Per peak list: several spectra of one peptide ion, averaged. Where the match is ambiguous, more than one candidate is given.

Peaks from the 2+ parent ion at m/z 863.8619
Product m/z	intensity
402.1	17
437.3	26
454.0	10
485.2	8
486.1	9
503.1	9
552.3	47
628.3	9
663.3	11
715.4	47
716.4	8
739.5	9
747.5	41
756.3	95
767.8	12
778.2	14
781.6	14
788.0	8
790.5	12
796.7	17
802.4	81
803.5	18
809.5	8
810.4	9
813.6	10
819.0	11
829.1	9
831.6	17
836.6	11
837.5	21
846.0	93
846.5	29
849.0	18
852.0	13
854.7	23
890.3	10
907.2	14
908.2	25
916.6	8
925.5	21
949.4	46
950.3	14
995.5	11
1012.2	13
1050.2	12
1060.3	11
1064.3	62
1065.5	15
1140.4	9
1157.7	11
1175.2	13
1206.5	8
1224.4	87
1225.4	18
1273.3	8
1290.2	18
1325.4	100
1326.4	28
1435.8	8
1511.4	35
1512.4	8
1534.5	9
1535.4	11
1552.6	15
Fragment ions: y10 1325.4 | y11++ 756.3 | y9 1224.4 | y6 802.4 | y8 1064.3 | y4 552.3 | y5 715.4 | y7 949.4 | y11-H2O++ 747.5 | y11 1511.4 | y10 M+1 1326.4 | y3 437.3 | b7-NH3 908.2 | precursor-H2O++ 854.7 | y9 M+1 1225.4 | y6 M+1 803.5 | b3 402.1 | y8 M+1 1065.5 | b12 1552.6 | b7-H2O 907.2 | y7 M+1 950.3 | b6 778.2 | b9 1175.2 | b8 1012.2 | b5 663.3 | y12++ 813.6 | b12-H2O 1534.5 | b4-NH3 486.1 | b4 503.1 | y11 M+1 1512.4 | y9-H2O 1206.5 | b4-H2O 485.2 | b10-NH3 1273.3 | y5 M+1 716.4
Top hit: TNWTC[Carbamidomethyl]DFSYDYVR [0.99]
Modifications: carbamidomethylation on C5
Chemical formula: C77H103N19O25S
Explained intensity: 68%
Protein: Arginine biosynthesis bifunctional protein ArgJ, mitochondrial (SPBC1271.14, O94346)
Protein's organism: Schizosaccharomyces pombe

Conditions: The biological source of the sample is Schizosaccharomyces pombe. Ions fragmented via CID. Fragment tolerance: 0.5 m/z.